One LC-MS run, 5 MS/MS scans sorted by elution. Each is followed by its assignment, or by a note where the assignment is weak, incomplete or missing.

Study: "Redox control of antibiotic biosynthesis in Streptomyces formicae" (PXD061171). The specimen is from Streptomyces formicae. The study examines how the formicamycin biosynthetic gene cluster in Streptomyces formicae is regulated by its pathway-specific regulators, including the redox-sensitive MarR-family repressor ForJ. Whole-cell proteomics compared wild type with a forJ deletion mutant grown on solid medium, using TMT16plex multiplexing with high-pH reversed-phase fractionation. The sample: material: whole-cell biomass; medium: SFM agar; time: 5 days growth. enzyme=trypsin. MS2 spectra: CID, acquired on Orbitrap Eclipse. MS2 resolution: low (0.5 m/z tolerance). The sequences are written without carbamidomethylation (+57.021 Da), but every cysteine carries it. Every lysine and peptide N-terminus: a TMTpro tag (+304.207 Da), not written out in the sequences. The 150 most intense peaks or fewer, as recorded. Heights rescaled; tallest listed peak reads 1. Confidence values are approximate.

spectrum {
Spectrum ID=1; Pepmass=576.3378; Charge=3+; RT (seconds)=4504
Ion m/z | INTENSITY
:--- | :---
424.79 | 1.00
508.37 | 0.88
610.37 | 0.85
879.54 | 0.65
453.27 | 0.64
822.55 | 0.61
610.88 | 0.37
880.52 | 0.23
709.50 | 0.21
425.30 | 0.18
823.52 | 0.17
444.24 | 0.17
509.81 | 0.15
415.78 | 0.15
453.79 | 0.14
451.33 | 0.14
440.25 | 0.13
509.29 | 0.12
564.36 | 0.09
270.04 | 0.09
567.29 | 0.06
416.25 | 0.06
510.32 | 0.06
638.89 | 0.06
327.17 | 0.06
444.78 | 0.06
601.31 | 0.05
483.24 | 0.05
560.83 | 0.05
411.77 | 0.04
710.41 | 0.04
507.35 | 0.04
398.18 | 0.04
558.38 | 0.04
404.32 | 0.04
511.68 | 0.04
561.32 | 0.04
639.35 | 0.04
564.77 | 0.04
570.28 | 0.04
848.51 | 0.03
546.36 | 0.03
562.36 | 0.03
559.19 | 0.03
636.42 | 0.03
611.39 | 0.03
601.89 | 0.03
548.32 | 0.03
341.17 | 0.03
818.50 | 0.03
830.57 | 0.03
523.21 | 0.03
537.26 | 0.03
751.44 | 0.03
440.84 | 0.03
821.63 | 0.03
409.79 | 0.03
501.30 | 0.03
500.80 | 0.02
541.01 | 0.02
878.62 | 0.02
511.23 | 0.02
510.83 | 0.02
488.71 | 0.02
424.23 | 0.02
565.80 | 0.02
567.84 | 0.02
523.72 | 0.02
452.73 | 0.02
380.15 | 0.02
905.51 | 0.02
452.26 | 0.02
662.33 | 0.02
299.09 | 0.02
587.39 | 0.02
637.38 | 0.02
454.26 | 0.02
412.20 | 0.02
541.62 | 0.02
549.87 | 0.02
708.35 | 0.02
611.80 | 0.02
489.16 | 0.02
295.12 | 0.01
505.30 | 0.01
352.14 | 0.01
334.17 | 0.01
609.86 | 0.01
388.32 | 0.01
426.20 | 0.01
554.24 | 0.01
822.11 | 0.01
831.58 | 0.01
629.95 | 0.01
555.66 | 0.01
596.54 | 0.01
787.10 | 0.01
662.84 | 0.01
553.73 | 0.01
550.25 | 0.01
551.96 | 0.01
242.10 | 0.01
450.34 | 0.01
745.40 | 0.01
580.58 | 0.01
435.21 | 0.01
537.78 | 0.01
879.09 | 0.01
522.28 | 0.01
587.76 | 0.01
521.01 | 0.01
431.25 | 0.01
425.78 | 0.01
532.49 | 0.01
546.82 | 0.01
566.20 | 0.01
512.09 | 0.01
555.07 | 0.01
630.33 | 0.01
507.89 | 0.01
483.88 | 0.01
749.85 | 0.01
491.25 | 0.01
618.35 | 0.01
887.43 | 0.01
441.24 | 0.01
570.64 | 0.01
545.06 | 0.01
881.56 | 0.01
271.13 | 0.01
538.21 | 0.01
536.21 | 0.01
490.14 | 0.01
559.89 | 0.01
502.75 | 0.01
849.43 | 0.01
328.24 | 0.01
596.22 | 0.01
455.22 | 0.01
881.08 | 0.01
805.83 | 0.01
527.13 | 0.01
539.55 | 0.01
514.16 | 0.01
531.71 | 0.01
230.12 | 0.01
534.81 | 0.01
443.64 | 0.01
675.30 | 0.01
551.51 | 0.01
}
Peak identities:
* 404.32 = b1+
* 424.79 = y6++
* 440.25 = b6++
* 451.33 = y1+
* 452.26 = y1+ iso1
* 453.27 = y7++
* 508.37 = y2+
* 509.29 = y2+ iso1
* 509.81 = y8++
* 546.36 = b8++
* 610.37 = b10++
* 636.42 = y4+
* 638.89 = b11++
* 709.50 = b4+
* 710.41 = b4+ iso1
* 751.44 = y5+
* 822.55 = b5+
* 823.52 = b5+ iso1
* 848.51 = y6+
* 849.43 = y6+ iso1
* 879.54 = b6+
* 880.52 = b6+ iso1
ID: VTGFLGPN(+0.98)GAGK, probability 95%
Monoisotopic mass: 1725.9911 Da
Matched intensity: 64%
Backbone bonds with an ion: 8 of 11
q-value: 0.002
Neutral mass: 1725.992 Da
Residues the ladder does not order: T2-F4, G9-A10

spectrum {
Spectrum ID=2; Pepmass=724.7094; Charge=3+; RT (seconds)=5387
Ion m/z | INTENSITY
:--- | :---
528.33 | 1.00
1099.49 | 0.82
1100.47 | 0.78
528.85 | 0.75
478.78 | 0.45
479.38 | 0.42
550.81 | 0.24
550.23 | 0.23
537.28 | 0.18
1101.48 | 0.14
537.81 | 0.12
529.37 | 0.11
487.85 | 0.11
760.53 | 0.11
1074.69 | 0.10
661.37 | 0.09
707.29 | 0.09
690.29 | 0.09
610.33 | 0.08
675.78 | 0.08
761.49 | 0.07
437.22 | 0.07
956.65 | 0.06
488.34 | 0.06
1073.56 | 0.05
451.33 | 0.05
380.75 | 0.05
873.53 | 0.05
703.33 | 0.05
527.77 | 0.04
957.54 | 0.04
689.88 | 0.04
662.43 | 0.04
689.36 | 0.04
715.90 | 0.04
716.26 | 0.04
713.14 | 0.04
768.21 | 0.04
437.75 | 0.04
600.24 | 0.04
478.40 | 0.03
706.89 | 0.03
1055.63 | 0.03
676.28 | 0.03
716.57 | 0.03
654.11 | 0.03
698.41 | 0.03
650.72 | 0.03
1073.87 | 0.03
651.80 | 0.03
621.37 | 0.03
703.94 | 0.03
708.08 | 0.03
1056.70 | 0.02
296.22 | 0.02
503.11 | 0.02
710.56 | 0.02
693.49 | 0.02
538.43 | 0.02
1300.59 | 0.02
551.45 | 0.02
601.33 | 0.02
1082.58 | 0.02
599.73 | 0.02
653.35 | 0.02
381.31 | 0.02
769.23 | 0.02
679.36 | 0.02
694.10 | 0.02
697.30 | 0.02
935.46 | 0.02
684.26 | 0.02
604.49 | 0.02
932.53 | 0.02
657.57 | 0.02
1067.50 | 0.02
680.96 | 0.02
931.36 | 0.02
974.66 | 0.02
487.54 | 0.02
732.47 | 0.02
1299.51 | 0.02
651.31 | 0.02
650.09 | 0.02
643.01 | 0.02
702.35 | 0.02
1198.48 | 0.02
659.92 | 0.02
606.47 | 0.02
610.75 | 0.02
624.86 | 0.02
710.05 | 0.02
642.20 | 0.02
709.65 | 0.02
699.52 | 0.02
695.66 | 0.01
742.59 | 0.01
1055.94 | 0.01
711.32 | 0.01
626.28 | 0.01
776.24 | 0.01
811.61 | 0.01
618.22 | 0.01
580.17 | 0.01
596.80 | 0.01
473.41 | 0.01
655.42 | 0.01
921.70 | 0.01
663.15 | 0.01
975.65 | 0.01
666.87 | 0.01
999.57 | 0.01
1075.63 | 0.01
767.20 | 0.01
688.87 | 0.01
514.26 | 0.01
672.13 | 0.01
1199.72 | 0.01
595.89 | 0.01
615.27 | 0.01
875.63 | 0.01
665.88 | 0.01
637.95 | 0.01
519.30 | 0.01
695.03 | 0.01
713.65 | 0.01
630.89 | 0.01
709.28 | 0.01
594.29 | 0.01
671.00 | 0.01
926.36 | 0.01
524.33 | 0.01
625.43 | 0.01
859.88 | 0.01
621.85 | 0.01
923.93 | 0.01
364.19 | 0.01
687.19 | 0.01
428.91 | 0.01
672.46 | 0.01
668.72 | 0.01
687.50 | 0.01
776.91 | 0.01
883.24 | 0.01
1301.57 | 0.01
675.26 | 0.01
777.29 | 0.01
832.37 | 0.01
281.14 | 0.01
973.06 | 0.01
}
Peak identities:
* 487.85 = b7++
* 528.33 = b8-H2O++
* 537.28 = b8++
* 550.23 = y9++
* 599.73 = y10++
* 661.37 = b4+
* 662.43 = b4+ iso1
* 707.29 = y12++
* 760.53 = b5+
* 873.53 = b6+
* 956.65 = b7-H2O+
* 957.54 = b7-H2O+ iso1
* 1073.56 = b8+
* 1099.49 = y9+
ID: VADAVITVPAYFN(+0.98)DSER, probability 95%
Monoisotopic mass: 2171.1071 Da
Matched intensity: 33%
Backbone bonds with an ion: 5 of 16
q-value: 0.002
From protein: Chaperone protein DnaK (dnaK, A0ABY3WCL9)
Neutral mass: 2171.106 Da
Residues the ladder does not order: V1-A4, P9-R17

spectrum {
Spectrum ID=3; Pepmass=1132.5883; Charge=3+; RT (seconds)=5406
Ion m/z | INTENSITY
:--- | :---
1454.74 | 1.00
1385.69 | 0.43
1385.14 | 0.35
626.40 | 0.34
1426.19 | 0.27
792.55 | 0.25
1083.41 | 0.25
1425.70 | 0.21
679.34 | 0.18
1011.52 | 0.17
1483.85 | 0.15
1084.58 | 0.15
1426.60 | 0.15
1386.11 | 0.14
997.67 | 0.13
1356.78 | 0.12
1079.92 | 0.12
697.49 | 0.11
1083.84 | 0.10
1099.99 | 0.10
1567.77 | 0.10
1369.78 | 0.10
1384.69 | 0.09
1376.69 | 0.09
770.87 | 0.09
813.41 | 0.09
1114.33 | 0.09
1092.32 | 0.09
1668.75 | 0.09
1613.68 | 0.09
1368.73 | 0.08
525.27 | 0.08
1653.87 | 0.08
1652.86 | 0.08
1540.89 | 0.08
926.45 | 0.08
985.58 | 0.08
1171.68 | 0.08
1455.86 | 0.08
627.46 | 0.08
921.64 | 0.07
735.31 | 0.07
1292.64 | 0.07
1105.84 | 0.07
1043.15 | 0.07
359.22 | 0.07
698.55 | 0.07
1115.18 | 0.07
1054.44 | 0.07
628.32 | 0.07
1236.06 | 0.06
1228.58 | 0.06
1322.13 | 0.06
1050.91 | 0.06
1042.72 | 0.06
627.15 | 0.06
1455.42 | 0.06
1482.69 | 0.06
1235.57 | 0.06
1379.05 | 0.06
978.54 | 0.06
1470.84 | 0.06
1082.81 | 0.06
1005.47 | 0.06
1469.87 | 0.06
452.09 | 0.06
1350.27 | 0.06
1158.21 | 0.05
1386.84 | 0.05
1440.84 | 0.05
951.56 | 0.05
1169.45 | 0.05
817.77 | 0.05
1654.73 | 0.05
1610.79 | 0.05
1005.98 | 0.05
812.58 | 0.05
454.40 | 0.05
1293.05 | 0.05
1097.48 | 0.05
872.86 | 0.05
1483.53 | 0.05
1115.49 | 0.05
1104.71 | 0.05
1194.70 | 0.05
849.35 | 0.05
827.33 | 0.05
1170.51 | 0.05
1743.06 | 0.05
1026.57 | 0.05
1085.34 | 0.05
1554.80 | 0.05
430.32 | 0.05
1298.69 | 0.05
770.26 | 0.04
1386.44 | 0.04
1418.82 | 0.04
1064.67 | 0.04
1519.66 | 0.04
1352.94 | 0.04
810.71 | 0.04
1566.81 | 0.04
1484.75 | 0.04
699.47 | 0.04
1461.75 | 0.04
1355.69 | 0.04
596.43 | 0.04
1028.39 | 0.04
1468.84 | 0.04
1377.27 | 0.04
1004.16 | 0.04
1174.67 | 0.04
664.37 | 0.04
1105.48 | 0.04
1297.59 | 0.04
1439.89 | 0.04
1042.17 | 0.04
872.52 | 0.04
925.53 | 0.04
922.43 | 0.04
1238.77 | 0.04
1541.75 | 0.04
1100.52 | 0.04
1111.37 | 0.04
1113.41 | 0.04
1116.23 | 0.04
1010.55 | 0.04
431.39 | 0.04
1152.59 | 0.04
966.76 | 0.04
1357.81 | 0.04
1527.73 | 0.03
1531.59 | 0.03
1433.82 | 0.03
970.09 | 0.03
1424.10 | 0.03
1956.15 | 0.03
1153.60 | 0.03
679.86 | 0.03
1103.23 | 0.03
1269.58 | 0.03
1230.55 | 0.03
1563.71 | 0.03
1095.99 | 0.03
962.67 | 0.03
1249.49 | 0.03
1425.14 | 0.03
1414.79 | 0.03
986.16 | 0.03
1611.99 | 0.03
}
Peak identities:
* 359.22 = y3+
* 430.32 = y4+
* 626.40 = y6+
* 679.34 = b4+
* 697.49 = y7+
* 698.55 = y7+ iso1
* 770.87 = b13++
* 812.58 = y8+
* 849.35 = b6+
* 925.53 = y9+
* 926.45 = b16-H2O++ or b16-NH3++
* 1011.52 = y20-NH3++ or y20-H2O++
* 1064.67 = b9+
* 1194.70 = y23++
* 1297.59 = y12+
* 1356.78 = b11+
* 1357.81 = b11+ iso1
* 1368.73 = y13+
* 1385.14 = b25++
* 1439.89 = y14+
* 1469.87 = b12+
* 1470.84 = b12+ iso1
* 1540.89 = b13+
* 1541.75 = b13+ iso1
* 1956.15 = b17+
ID: TDASGLASGQ(+0.98)YLALSQSAAQDEIDAPVAALR as its M+1 isotope, probability 80%; TDASGLASGQYLALSQSAAQDEIDAPVAALR as its M+2 isotope, probability 5%
From protein: Phytoene desaturase, pro-zeta-carotene producing (KY5_7135, A0A291QL15)
Neutral mass: 3394.743 Da (M+1 peak)

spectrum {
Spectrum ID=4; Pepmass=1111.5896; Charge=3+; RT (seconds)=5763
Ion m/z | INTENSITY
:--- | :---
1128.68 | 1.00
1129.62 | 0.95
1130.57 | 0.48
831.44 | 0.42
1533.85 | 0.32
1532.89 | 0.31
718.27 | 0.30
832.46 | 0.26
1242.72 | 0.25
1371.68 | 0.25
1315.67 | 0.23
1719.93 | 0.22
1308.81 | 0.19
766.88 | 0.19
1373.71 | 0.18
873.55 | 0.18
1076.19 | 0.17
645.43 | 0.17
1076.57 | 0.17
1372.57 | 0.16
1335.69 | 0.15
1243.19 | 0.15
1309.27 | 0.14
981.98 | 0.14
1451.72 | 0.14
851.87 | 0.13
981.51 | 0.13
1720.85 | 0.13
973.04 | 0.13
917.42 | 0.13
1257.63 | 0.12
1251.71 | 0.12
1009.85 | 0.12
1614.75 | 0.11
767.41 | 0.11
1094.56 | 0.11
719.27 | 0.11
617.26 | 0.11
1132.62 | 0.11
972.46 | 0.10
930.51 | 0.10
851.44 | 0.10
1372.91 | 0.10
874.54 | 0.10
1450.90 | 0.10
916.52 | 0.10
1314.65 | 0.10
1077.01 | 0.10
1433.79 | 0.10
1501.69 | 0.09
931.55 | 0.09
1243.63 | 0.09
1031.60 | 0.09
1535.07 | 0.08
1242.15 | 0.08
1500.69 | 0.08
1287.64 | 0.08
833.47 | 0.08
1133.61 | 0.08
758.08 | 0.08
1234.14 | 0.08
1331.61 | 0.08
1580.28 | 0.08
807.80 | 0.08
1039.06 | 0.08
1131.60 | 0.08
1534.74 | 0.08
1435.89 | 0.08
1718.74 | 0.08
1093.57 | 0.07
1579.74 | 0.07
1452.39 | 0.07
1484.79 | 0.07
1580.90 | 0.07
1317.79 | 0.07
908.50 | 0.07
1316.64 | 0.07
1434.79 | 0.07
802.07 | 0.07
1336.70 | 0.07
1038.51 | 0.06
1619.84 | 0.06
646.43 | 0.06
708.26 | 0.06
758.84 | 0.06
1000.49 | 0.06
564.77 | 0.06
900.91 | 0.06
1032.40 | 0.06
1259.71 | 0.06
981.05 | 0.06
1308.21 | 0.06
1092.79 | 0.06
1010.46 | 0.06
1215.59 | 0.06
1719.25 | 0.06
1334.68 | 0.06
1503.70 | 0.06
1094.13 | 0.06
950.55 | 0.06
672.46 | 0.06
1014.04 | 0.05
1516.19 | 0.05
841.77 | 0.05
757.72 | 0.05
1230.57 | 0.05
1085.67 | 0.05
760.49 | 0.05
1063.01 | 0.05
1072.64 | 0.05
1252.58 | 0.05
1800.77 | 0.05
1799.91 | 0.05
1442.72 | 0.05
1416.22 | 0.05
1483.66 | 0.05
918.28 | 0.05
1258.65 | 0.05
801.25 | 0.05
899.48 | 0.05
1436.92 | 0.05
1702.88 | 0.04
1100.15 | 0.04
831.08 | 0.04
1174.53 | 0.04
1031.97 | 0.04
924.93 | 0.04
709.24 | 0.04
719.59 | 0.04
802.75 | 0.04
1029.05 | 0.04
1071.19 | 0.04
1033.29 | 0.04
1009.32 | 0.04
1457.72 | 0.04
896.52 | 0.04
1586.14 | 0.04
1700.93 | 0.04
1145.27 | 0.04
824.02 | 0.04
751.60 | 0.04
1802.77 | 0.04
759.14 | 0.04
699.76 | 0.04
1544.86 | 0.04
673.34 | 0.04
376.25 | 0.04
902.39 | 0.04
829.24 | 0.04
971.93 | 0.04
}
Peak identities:
* 376.25 = b1+
* 617.26 = y6+
* 645.43 = b4+
* 646.43 = b4+ iso1
* 718.27 = y7+
* 719.27 = y7+ iso1
* 760.49 = b5+
* 831.44 = y8+
* 832.46 = y8+ iso1
* 873.55 = b6+
* 874.54 = b6+ iso1
* 916.52 = b16++
* 930.51 = y9+
* 981.51 = b17++
* 1009.85 = b18++
* 1031.60 = y10+ or b8+
* 1128.68 = y11+
* 1132.62 = b9+
* 1133.61 = b9+ iso1
* 1242.15 = b23-H2O++
* 1257.63 = y12+
* 1258.65 = y12+ iso1
* 1314.65 = y13+
* 1334.68 = b11+
* 1371.68 = y14+
* 1372.57 = y14+ iso1
* 1433.79 = b12+
* 1434.79 = b12+ iso1
* 1450.90 = b27++
* 1500.69 = y15+
* 1501.69 = y15+ iso1
* 1532.89 = b13+
* 1533.85 = b13+ iso1
* 1619.84 = b14+
* 1700.93 = b15-H2O+
* 1799.91 = y18+
* 1800.77 = y18+ iso1
ID: AVGIDLGTTN(+0.98)SVVSVLEGGEPTVITNAEGAR as its M+1 isotope, probability 90%
Monoisotopic mass: 3330.7479 Da
Matched intensity: 36%
Backbone bonds with an ion: 19 of 30
From protein: Chaperone protein DnaK (dnaK, A0ABY3WCL9)
Neutral mass: 3331.747 Da (M+1 peak)
Residues the ladder does not order: V2-I4, G7-T9, N10-S11, V15-L16, P21-T22, N26-A27, E28-R31

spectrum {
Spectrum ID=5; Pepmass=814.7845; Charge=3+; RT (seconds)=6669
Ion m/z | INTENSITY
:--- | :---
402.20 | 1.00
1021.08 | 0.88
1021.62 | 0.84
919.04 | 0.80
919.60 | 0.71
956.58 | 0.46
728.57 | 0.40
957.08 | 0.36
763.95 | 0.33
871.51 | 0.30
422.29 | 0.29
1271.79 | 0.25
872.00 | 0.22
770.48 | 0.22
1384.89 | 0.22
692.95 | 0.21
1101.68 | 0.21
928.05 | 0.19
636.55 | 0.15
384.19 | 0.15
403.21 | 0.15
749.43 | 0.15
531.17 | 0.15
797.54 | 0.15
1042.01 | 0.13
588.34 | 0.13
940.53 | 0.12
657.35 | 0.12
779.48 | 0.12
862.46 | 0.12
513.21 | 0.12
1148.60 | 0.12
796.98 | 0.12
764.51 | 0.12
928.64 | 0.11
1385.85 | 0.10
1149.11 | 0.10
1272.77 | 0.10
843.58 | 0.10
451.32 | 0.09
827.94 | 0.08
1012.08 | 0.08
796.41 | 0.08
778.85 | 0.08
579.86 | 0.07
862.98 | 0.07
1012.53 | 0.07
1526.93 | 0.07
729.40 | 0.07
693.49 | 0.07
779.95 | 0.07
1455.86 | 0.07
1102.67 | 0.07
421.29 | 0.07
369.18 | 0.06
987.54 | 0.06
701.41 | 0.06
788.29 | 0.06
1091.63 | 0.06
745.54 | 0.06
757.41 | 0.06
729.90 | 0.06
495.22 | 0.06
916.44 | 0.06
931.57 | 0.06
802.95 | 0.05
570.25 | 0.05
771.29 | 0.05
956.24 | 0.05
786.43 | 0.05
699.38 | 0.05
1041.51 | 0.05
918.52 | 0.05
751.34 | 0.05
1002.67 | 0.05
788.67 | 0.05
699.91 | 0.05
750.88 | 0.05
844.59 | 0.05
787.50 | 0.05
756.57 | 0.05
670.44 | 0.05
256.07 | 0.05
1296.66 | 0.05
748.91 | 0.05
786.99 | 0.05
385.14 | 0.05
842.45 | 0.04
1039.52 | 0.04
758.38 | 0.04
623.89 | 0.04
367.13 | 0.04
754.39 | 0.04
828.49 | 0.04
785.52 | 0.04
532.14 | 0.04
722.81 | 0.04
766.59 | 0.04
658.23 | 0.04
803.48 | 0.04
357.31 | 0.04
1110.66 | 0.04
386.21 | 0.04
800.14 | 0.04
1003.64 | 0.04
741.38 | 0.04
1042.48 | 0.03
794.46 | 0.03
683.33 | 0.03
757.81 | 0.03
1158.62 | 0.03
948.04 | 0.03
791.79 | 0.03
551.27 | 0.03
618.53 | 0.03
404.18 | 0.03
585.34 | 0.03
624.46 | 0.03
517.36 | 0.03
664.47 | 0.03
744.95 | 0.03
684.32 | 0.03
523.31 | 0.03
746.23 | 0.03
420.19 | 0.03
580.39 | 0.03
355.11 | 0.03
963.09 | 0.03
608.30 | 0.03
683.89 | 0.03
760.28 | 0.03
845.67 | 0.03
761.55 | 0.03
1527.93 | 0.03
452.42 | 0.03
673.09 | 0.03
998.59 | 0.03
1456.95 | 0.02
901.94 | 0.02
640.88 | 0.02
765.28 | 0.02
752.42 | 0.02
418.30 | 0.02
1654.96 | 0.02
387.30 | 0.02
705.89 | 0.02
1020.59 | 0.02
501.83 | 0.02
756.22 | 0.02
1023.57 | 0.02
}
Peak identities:
* 384.19 = y4-H2O+
* 385.14 = y4-H2O+ iso1
* 402.20 = y4+
* 403.21 = y4+ iso1
* 418.30 = b1+
* 513.21 = y5-H2O+
* 517.36 = b2+
* 531.17 = y5+
* 532.14 = y5+ iso1
* 570.25 = y6-H2O+
* 588.34 = y6+
* 636.55 = b10++
* 683.33 = y7-H2O+
* 692.95 = b11++
* 701.41 = y7+
* 728.57 = b12++
* 745.54 = b4+
* 763.95 = b13++
* 770.48 = y8-H2O+
* 771.29 = y8-H2O+ iso1
* 827.94 = b14++
* 862.46 = b15-H2O++
* 871.51 = b15++
* 916.44 = y9+
* 919.04 = b16-H2O++
* 928.05 = b16++
* 931.57 = b6+
* 956.58 = b17++
* 987.54 = y10+
* 1002.67 = b7+
* 1003.64 = b7+ iso1
* 1012.08 = b18-H2O++
* 1021.08 = b18++
* 1101.68 = b8+
* 1102.67 = b8+ iso1
* 1148.60 = b21++
* 1158.62 = b9+
* 1271.79 = b10+
* 1272.77 = b10+ iso1
* 1384.89 = b11+
* 1385.85 = b11+ iso1
* 1455.86 = b12+
* 1456.95 = b12+ iso1
* 1526.93 = b13+
* 1527.93 = b13+ iso1
* 1654.96 = b14+
ID: LVDIGEAVGIIAAQSIGEPGTQ, probability 99%
Monoisotopic mass: 2441.3338 Da
Matched intensity: 52%
Backbone bonds with an ion: 17 of 21
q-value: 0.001
From protein: DNA-directed RNA polymerase subunit beta' (rpoC, A0ABY3WDV2)
Neutral mass: 2441.332 Da
Residues the ladder does not order: D3-I4, G5-E6, P19-T21